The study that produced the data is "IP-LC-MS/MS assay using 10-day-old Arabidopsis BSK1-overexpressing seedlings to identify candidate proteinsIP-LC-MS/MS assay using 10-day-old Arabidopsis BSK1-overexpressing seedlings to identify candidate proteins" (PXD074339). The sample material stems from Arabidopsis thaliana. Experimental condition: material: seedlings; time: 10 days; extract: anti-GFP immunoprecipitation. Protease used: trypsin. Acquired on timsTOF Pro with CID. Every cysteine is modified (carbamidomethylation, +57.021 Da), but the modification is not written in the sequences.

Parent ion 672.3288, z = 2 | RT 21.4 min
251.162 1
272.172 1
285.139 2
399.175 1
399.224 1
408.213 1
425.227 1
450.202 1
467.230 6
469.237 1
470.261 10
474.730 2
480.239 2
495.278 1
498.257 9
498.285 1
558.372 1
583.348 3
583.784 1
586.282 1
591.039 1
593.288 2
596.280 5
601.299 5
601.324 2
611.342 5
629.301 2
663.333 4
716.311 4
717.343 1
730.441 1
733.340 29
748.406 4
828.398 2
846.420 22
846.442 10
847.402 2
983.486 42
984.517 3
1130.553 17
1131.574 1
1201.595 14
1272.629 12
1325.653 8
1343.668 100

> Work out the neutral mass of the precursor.
With 1.00728 as the proton mass, (m/z − 1.00728) × 2 = 1342.643 Da.

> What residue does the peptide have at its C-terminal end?
Arginine, R.

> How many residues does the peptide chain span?
11 amino acid residues.

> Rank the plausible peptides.
- AAAFHLHEYER	99%

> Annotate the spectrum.
285.139 internal-FH; 450.202 y_3-NH3+; 467.230 y_3+; 470.261 a_5+; 480.239 b_5-H2O+; 498.257 b_5+; 596.280 y_4+; 601.299 y_9++; 611.342 b_6+; 663.333 p-H2O++; 716.311 y_5-NH3+; 733.340 y_5+; 748.406 b_7+; 828.398 y_6-H2O+; 846.420 y_6+; 983.486 y_7+; 1130.553 y_8+; 1201.595 y_9+; 1272.629 y_10+; 1343.668 p+

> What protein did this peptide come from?
(thale cress) hypothetical protein (AT9943_LOCUS13789, A0A7G2EUJ5), residues 1574 to 1584 (shared; other genes: 4).

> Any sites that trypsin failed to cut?
None present.

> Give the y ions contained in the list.
y3, y4, y5, y6, y7, y8, y9 and y10.

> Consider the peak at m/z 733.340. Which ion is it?
m/z 733.340 is identified as y_5+, representing the last 5 residues (HEYER), charge 1+.